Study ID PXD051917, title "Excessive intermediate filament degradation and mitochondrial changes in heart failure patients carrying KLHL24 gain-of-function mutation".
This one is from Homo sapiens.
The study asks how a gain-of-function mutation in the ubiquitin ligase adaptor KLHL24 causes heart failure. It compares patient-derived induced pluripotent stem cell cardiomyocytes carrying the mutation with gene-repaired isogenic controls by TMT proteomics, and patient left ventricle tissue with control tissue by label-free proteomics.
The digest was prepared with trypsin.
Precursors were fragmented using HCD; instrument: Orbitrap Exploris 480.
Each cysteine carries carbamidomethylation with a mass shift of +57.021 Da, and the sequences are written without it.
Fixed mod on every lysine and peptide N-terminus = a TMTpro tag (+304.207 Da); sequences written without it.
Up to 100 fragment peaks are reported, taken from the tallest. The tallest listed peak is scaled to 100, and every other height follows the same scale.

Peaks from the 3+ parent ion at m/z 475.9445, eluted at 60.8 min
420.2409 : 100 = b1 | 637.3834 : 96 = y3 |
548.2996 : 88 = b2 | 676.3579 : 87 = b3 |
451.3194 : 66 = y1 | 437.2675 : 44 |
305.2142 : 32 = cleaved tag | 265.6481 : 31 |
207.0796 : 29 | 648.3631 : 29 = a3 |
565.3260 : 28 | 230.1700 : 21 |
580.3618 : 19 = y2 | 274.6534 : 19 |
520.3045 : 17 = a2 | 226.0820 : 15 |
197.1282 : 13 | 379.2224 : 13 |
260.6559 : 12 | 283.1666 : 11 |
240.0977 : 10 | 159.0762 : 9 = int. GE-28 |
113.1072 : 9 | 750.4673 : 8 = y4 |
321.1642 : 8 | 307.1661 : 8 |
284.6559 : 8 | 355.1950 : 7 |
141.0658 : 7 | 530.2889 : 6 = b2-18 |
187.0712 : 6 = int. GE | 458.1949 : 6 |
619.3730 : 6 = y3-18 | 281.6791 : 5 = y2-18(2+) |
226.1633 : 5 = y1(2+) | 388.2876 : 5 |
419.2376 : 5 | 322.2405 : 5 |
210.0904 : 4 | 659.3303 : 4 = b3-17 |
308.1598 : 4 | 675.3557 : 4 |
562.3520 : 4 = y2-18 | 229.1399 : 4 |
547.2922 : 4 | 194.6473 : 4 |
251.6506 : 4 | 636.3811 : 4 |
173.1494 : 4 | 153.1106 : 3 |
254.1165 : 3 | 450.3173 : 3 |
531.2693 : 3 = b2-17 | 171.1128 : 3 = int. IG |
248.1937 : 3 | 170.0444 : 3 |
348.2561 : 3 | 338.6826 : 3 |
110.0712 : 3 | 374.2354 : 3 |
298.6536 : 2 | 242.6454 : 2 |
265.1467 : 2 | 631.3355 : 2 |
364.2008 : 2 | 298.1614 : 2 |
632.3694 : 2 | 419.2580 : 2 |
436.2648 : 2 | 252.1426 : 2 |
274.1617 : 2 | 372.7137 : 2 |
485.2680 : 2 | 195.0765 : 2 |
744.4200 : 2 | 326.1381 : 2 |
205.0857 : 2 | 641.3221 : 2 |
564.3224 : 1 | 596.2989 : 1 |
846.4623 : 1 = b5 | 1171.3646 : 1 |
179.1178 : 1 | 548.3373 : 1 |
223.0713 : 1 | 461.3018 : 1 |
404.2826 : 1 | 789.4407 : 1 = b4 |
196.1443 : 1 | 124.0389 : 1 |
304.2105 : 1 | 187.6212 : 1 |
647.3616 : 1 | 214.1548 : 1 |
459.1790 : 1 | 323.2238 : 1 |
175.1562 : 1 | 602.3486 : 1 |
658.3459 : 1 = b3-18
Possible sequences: {"DQQIGEK": "almost certain, 99%"}
Modified residues: only the fixed ones; Monoisotopic mass: 1424.8120 Da; Explained intensity: 58%; Bonds covered: 6 of 6; Species: Homo sapiens; Order not fixed by the main ion series: none